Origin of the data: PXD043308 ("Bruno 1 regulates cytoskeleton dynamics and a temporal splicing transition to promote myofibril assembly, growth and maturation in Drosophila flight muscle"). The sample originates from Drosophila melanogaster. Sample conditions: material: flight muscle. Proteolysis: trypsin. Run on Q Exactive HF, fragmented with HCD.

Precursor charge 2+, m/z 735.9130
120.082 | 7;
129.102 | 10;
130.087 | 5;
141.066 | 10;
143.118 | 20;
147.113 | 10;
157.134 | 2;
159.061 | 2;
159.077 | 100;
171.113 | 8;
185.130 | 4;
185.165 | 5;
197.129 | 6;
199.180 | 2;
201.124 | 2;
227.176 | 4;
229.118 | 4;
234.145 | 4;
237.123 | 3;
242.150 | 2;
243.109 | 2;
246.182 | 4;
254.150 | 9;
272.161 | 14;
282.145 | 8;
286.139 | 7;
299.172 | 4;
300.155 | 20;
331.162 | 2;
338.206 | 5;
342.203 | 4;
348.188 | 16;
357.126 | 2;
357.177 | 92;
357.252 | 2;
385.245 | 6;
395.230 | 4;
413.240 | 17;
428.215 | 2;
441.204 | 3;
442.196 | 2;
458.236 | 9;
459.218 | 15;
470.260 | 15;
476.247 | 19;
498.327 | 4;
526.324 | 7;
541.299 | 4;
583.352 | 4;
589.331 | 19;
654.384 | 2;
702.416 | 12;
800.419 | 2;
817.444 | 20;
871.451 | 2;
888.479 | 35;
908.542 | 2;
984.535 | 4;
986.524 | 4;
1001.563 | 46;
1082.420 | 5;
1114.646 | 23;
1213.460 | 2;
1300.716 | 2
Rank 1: AVE[+57.0215]ILADIIQNSK
Match confidence: 85%
Mods: carbamidomethylation on E3
Elemental formula: C64H111N17O22
Mass error: +1.7 ppm
Matched intensity: 71%
Cleavages seen: 11 of 12
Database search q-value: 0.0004
Protein's organism: Drosophila melanogaster
Precursor neutral mass: 1469.811 Da
Stretches of unproven order: A1-V2
Peak annotations:
120.082 | 7 [?];
129.102 | 10 [y1-H2O];
130.087 | 5 [y1-NH3];
141.066 | 10 [?];
143.118 | 20 [a2];
147.113 | 10 [y1];
157.134 | 2 [LA-CO internal];
159.061 | 2 [?];
159.077 | 100 [?];
171.113 | 8 [b2];
185.130 | 4 [LA internal];
185.165 | 5 [?];
197.129 | 6 [?];
199.180 | 2 [IL-CO internal];
201.124 | 2 [DI-CO internal];
227.176 | 4 [IL internal];
229.118 | 4 [DI internal];
234.145 | 4 [y2];
237.123 | 3 [?];
242.150 | 2 [IQ internal];
243.109 | 2 [QN internal];
246.182 | 4 [?];
254.150 | 9 [?];
272.161 | 14 [E[+57.0215]I-CO internal];
282.145 | 8 [E[+57.0215]I-H2O internal];
286.139 | 7 [VE[+57.0215] internal];
299.172 | 4 [?];
300.155 | 20 [E[+57.0215]I internal];
331.162 | 2 [y3-NH3];
338.206 | 5 [?];
342.203 | 4 [DII internal];
348.188 | 16 [y3];
357.126 | 2 [?];
357.177 | 92 [b3];
357.252 | 2 [?];
385.245 | 6 [?];
395.230 | 4 [E[+57.0215]IL-H2O internal];
413.240 | 17 [E[+57.0215]IL internal];
428.215 | 2 [?];
441.204 | 3 [?];
442.196 | 2 [?];
458.236 | 9 [y4-H2O];
459.218 | 15 [y4-NH3];
470.260 | 15 [b4];
476.247 | 19 [y4];
498.327 | 4 [?];
526.324 | 7 [?];
541.299 | 4 [?];
583.352 | 4 [?];
589.331 | 19 [y5];
654.384 | 2 [b6];
702.416 | 12 [y6];
800.419 | 2 [y7-NH3];
817.444 | 20 [y7];
871.451 | 2 [y8-NH3];
888.479 | 35 [y8];
908.542 | 2 [?];
984.535 | 4 [y9-NH3];
986.524 | 4 [?];
1001.563 | 46 [y9];
1082.420 | 5 [?];
1114.646 | 23 [y10];
1213.460 | 2 [?];
1300.716 | 2 [y11]